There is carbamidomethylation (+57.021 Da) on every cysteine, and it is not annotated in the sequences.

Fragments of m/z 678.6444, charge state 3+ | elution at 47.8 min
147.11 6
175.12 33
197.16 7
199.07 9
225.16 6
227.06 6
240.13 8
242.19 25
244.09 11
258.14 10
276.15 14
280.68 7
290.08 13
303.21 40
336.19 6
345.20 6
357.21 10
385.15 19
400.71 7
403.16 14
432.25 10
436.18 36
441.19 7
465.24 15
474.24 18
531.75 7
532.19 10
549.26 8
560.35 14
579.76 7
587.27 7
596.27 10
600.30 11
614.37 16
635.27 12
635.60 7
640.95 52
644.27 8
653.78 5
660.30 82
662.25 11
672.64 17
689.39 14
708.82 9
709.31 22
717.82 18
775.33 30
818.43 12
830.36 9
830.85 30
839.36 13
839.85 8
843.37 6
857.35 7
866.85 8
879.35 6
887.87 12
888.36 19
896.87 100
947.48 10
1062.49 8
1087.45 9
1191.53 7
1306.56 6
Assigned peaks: 175.12 [y1], 225.16 [b2-NH3], 240.13 [internal EK-H2O], 242.19 [b2], 244.09 [internal DQ], 258.14 [internal EK], 280.68 [y4^2], 303.21 [y2], 336.19 [y5-H2O^2], 345.20 [y5^2], 357.21 [b3], 400.71 [y6-H2O^2], 432.25 [y3], 465.24 [y7-H2O^2], 474.24 [y7^2], 531.75 [y8^2], 560.35 [y4], 587.27 [y9-H2O^2], 596.27 [y9^2], 600.30 [b5], 640.95 [y15^3], 653.78 [y10^2], 672.64 [parent-H2O^3], 689.39 [y5], 708.82 [y11-H2O^2], 709.31 [y11-NH3^2], 717.82 [y11^2], 775.33 [y12^2], 818.43 [y6], 830.36 [y13-H2O^2], 830.85 [y13-NH3^2], 839.36 [y13^2], 843.37 [b7], 857.35 [b14-H2O^2], 887.87 [y14-H2O^2], 888.36 [y14-NH3^2], 896.87 [y14^2], 947.48 [y7], 1062.49 [y8], 1087.45 [b9], 1191.53 [y9], 1306.56 [y10]
First choice: LKDQDQDEDEEEKEKR - very high
Molecular formula: C81H132N24O37
Calculated mass: 2032.9185 Da
Share of listed intensity explained: 68%
Protein: General transcription factor IIF subunit 1 (GTF2F1, P35269)
Location: 182-197
Protein's organism: Homo sapiens
Precursor neutral mass: 2032.911 Da

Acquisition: This sample is of Homo sapiens origin. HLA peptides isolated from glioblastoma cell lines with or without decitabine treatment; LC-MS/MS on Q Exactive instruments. Recorded for this sample: material: glioblastoma cell line cells. Method used for fragmentation: HCD.